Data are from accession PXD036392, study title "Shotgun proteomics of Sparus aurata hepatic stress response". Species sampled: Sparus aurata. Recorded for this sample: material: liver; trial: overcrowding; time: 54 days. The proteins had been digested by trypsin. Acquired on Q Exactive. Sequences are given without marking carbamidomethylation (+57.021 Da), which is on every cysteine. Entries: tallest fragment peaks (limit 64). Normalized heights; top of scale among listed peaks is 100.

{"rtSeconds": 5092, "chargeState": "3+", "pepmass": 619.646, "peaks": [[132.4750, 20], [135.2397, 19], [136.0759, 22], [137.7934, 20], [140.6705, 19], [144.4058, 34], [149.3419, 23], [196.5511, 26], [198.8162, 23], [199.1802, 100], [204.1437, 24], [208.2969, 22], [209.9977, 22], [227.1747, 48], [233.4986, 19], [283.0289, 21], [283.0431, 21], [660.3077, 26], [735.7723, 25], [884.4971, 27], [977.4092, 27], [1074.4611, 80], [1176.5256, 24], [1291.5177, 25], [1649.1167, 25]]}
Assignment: ILLENVTPGMEHNFDK
Confidence: 0.90
PTMs: none; Calculated monoisotopic mass: 1855.9138 Da; Share of listed intensity explained: 38%; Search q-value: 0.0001; Protein match: Metalloendopeptidase (LOC115586110, A0A671XG76); Position in protein: 180-195
Matched peaks: 660.31 -> y(5)+ | 977.41 -> y(8)+ | 1074.46 -> y(9)+ | 227.17 -> b(2)+ | 199.18 -> a(2)+